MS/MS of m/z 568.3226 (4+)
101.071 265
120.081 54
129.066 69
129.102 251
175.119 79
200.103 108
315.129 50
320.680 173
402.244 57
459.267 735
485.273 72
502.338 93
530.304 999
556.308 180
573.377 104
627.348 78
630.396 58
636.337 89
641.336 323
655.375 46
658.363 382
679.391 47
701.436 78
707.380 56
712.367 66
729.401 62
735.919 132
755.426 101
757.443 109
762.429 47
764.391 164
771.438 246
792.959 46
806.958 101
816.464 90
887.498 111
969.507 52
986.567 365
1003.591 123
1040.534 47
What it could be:
* KLFLAGADAVKLEGGAAQAGNIR - 0.99
Mass error: +3.1 ppm
Cleavages seen: 14 of 22
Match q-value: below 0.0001
From protein: 3-methyl-2-oxobutanoate hydroxymethyltransferase (panB, B2UME9)
Residues: 103-125
Organism: Akkermansia muciniphila
Precursor neutral mass: 2269.261 Da
Annotation: 101.07 is imm Q, 120.08 is imm F, 129.07 is AG internal, 175.12 is y1, 200.10 is AQ internal, 315.13 is AGAD internal, 402.24 is y3, 459.27 is y4, 485.27 is b10-17^2+, 502.34 is b4, 530.30 is y5, 573.38 is b5, 630.40 is b6, 641.34 is y6-17, 658.36 is y6, 701.44 is b7, 712.37 is y7-17, 729.40 is y7, 735.92 is b15^2+, 762.43 is b16-18^2+, 771.44 is b16^2+, 806.96 is b17^2+, 816.46 is b8, 887.50 is b9, 986.57 is b10

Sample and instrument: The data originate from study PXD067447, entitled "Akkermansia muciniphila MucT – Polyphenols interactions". Origin (species): Akkermansia muciniphila ATCC BAA-835. Experimental condition: strain: MucT (ATCC BAA-835); material: cells; medium: basal medium; treatment: vehicle control; time: 12 h. Proteins were proteolysed with trypsin. MS/MS on Orbitrap Exploris 480, fragmentation by HCD.